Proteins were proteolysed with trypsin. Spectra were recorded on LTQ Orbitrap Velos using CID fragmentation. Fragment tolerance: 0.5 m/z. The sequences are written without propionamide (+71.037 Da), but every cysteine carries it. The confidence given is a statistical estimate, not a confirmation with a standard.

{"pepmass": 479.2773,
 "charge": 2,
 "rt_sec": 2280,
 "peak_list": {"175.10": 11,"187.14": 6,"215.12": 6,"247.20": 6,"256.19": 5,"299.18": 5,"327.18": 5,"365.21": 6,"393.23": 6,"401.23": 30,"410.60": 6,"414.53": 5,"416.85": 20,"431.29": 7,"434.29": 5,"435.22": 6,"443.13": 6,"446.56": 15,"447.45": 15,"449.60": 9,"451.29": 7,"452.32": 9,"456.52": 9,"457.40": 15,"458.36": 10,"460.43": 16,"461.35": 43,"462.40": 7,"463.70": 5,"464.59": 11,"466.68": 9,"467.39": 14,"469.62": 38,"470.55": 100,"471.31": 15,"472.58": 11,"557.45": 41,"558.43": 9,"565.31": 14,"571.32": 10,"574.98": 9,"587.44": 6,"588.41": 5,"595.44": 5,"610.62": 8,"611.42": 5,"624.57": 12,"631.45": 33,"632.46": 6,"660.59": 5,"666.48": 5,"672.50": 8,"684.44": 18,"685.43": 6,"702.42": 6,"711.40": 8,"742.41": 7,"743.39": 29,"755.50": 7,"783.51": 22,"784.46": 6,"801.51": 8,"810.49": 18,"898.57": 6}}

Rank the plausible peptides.
REDGIIVR
Estimated confidence: firm

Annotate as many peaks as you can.
470.55 -> parent-H2O²⁺ | 557.45 -> y5 | 401.23 -> b3 | 783.51 -> b7 | 684.44 -> b6 | 175.10 -> y1 | 571.32 -> b5 | 558.43 -> y5 M+1 | 672.50 -> y6 | 801.51 -> y7 | 755.50 -> a7 | 685.43 -> b6 M+1 | 256.19 -> y2-H2O | 666.48 -> b6-H2O

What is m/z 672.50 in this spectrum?
Ion y6 is the peak at m/z 672.50: the last 6 residues (DGIIVR), charge 1+.

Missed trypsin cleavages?
1 missed: after R1.